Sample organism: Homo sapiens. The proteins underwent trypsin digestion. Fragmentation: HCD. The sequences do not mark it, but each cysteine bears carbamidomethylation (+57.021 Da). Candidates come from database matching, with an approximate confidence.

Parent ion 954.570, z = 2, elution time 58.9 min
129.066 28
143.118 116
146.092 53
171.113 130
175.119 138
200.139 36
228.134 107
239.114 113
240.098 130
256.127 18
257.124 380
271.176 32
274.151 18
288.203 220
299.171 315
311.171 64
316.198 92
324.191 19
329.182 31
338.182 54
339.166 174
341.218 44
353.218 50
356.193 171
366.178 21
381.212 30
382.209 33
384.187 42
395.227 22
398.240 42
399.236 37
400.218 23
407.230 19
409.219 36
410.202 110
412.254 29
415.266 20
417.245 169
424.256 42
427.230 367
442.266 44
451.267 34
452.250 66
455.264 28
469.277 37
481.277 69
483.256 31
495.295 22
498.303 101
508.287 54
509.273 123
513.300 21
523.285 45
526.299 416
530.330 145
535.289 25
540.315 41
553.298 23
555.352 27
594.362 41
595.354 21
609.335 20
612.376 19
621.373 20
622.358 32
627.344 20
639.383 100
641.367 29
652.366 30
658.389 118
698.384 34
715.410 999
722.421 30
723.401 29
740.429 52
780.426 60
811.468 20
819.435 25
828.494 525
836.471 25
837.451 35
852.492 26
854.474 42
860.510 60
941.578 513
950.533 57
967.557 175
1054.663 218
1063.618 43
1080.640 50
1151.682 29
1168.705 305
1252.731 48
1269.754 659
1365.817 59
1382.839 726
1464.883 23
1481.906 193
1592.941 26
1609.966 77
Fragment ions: 175.119 = y1 +R | 288.203 = y2 +L | 417.245 = y3 +E | 530.330 = y4 +I | 658.389 = y5 +Q | 715.410 = y6 +G | 828.494 = y7 +I | 941.578 = y8 +L | 1054.663 = y9 +L | 1168.705 = y10 +N | 1269.754 = y11 +T | 1382.839 = y12 +I | 1481.906 = y13 +V | 1609.966 = y14 +Q | 171.113 = b2 +AV | 299.171 = b3 +Q | 427.230 = b4 +Q | 526.299 = b5 +V | 639.383 = b6 +I | 740.429 = b7 +T | 854.474 = b8 +N | 967.557 = b9 +L | 1080.640 = b10 +L | 399.236 = y3-H2O | 400.218 = y3-NH3 | 513.300 = y4-NH3 | 641.367 = y5-NH3 | 698.384 = y6-NH3 | 811.468 = y7-NH3 | 1151.682 = y10-NH3 | 1252.731 = y11-NH3 | 1365.817 = y12-NH3 | 1464.883 = y13-NH3 | 1592.941 = y14-NH3 | 860.510 = y15-H2O²⁺ | 409.219 = b4-H2O | 410.202 = b4-NH3 | 508.287 = b5-H2O | 509.273 = b5-NH3 | 621.373 = b6-H2O | 622.358 = b6-NH3 | 722.421 = b7-H2O | 723.401 = b7-NH3 | 836.471 = b8-H2O | 837.451 = b8-NH3 | 950.533 = b9-NH3 | 1063.618 = b10-NH3 | 143.118 = a2 | 271.176 = a3 | 498.303 = a5 | 200.139 = int(VQ-CO) | 228.134 = int(VQ) | 257.124 = int(QQ) | 311.171 = int(ITN-H2O) | 329.182 = int(ITN) | 341.218 = int(QVI) | 356.193 = int(VQQ) | 412.254 = int(LIGQ) | 442.266 = int(QVIT) | 455.264 = int(VQQV) | 469.277 = int(QQVI)
Candidate sequences:
  AVQQVITNLLIGQIELR - 99%
Chemical formula: C85H150N24O25
Theoretical neutral mass: 1907.1204 Da
Backbone bonds with an ion: 15 of 16
Protein match: Fanconi anemia group M protein (FANCM, Q8IYD8)
Protein's organism: Homo sapiens
Measured neutral mass: 1907.125 Da